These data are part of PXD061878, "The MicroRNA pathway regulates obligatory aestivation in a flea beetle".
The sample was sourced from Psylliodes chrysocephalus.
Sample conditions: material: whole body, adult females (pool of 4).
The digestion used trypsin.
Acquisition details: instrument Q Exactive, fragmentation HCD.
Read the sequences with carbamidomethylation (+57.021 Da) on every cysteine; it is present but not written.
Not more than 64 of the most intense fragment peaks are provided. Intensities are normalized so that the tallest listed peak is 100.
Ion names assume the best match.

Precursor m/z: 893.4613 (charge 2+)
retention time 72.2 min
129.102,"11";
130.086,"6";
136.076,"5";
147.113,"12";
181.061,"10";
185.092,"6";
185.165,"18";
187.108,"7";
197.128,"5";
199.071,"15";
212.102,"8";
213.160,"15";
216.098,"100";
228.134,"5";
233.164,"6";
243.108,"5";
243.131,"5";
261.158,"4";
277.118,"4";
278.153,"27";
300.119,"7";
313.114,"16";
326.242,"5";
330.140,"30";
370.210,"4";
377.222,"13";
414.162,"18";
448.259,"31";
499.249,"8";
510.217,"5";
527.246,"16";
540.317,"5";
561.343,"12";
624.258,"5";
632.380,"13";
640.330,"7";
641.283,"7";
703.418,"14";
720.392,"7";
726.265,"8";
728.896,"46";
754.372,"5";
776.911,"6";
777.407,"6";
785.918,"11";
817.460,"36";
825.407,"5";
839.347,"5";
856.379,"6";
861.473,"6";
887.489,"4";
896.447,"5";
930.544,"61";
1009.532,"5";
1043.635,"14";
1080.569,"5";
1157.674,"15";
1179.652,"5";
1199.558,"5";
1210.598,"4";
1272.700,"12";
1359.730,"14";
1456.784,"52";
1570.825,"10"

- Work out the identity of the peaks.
  129.102 = y1-H2O | 130.086 = y1-NH3 | 147.113 = y1 | 185.092 = internal PS | 199.071 = b2-NH3 | 212.102 = internal NP | 216.098 = b2 | 228.134 = internal NI | 243.108 = internal QN | 278.153 = y2 | 300.119 = internal PSD | 313.114 = b3-NH3 | 330.140 = b3 | 370.210 = internal INAA | 377.222 = y3 | 414.162 = internal NPSD | 448.259 = y4 | 527.246 = internal PSDNI | 561.343 = y5 | 632.380 = y6 | 640.330 = internal PSDNII | 703.418 = y7 | 726.265 = b7-NH3 | 728.896 = y14++ | 776.911 = y15-H2O++ | 777.407 = y15-NH3++ | 785.918 = y15++ | 817.460 = y8 | 839.347 = b8-NH3 | 856.379 = b8 | 930.544 = y9 | 1043.635 = y10 | 1157.674 = y11 | 1272.700 = y12 | 1359.730 = y13 | 1456.784 = y14 | 1570.825 = y15

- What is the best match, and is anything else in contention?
  SQNPSDNIINAAIAVMK, probability 99%

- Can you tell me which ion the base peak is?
  Assignment for m/z 216.098: b2, i.e. the first 2 residues (SQ), charge 1+.